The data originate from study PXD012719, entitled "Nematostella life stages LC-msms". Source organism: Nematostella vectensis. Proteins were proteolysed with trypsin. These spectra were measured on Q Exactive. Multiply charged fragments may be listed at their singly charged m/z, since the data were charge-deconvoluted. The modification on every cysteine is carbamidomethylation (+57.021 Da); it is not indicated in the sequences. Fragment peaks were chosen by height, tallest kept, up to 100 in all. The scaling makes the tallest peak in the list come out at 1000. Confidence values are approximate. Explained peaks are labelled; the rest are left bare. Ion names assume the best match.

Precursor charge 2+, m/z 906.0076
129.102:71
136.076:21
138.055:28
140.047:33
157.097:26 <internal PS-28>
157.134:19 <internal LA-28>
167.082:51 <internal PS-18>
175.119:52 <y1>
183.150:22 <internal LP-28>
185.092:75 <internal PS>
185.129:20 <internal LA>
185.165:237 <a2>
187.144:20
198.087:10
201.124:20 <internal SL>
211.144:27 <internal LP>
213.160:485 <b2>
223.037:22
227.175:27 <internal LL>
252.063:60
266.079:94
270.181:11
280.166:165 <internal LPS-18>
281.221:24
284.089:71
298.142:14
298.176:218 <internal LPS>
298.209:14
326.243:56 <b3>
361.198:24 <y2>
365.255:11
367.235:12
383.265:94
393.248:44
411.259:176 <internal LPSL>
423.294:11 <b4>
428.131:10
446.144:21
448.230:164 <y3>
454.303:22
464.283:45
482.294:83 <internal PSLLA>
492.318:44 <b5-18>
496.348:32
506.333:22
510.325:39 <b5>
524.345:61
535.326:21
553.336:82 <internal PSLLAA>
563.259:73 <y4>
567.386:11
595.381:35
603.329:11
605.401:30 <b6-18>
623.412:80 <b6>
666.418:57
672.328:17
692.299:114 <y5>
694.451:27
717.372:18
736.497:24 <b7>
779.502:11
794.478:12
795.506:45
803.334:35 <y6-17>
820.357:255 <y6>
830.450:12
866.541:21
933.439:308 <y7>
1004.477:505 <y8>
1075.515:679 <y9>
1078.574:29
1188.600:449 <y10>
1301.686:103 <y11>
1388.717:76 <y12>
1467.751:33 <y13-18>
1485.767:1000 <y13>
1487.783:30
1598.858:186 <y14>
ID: LVLPSLLAALQEDSWR
Estimated confidence: 0.99
Theoretical neutral mass: 1809.9989 Da
Precursor mass error: +1.0 ppm
Intensity explained: 83%
Backbone bonds with an ion: 14 of 15
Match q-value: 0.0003